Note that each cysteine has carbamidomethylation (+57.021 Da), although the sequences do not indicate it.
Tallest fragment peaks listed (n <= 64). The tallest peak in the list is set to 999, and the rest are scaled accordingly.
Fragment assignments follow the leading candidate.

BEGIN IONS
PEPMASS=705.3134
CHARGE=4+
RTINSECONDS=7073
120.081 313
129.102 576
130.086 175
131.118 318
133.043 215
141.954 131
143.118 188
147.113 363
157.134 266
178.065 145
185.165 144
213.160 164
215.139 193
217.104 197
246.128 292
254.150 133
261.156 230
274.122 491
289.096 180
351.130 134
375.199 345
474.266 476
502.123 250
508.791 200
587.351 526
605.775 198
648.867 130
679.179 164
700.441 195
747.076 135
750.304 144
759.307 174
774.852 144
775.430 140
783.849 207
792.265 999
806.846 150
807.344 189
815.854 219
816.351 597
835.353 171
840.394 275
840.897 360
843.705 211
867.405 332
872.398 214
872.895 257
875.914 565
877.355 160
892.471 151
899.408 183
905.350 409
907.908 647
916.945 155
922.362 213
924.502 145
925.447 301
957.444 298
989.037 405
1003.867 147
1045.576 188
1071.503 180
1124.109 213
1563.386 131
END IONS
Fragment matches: 147.113 = y1 +K | 261.156 = y2 +N | 375.199 = y3 +N | 474.266 = y4 +V | 587.351 = y5 +L | 700.441 = y6 +L | 759.307 = y13++ | 815.854 = y14++ +L | 872.398 = y15++ +L | 907.908 = y16++ +A | 957.444 = y17++ +V | 274.122 = b2 +IC | 792.265 = b6 | 905.350 = b7 +L | 129.102 = y1-H2O | 130.086 = y1-NH3 | 750.304 = y13-H2O++ | 806.846 = y14-H2O++ | 807.344 = y14-NH3++ | 840.394 = y15-CH4SO++ | 875.914 = y16-CH4SO++ | 899.408 = y16-NH3++ | 925.447 = y17-CH4SO++ | 246.128 = a2 | 877.355 = a7 | 185.165 = int LV-CO | 213.160 = int LV | 289.096 = int CQ | 133.043 = immonium C(cam) | 840.897 = y15-CH4SO++ isotope | 872.895 = y15++ isotope
Candidate: ICQDCDLVALLEDDSGM(+15.99)ELLVNNK with a potassium ion in place of a proton (+37.956 Da); the site is not settled
How sure: good
Neutral mass: 2817.224 Da

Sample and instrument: Cleaved with trypsin. Acquisition details: instrument Orbitrap Exploris 480, fragmentation HCD.